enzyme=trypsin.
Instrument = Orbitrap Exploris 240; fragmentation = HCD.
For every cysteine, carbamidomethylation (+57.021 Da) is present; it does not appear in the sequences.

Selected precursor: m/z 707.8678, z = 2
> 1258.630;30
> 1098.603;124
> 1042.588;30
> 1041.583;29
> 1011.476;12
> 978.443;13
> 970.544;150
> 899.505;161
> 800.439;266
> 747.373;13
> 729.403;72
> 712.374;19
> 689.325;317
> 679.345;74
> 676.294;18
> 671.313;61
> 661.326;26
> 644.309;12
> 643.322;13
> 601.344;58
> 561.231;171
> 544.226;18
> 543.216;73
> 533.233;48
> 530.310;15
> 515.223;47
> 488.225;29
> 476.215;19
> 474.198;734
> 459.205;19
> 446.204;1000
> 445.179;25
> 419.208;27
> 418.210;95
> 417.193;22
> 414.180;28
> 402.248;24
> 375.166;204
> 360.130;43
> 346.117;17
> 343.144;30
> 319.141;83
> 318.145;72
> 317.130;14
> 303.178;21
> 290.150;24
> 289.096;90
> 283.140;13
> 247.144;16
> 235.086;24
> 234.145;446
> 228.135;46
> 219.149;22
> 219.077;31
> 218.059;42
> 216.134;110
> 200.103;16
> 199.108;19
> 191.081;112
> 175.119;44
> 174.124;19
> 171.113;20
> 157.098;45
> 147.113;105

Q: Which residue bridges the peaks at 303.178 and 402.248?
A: Delta = 99.070; match: valine (V) (residue mass 99.068).

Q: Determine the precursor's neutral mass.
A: In daltons, 1413.721, from (m/z − 1.00728) × 2.

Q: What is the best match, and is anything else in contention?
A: GVCGAAVAQAQVQR
Chance of being right: 99%
Competing matches: -

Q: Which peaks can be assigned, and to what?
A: 157.098 is b2; 175.119 is y1; 200.103 is internal GAA; 289.096 is internal CGA; 303.178 is y2; 317.130 is b3; 402.248 is y3; 530.310 is y4; 601.344 is y5; 679.345 is y13(2+); 712.374 is y6-NH3; 729.403 is y6; 800.439 is y7; 899.505 is y8; 970.544 is y9; 1041.583 is y10; 1042.588 is y10 M+1; 1098.603 is y11; 1258.630 is y12

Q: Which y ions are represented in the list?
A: y1, y2, y3, y4, y5, y6, y7, y8, y9, y10, y11, y12 and y13.

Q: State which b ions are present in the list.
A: b2 and b3.

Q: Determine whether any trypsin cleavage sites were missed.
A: No, none.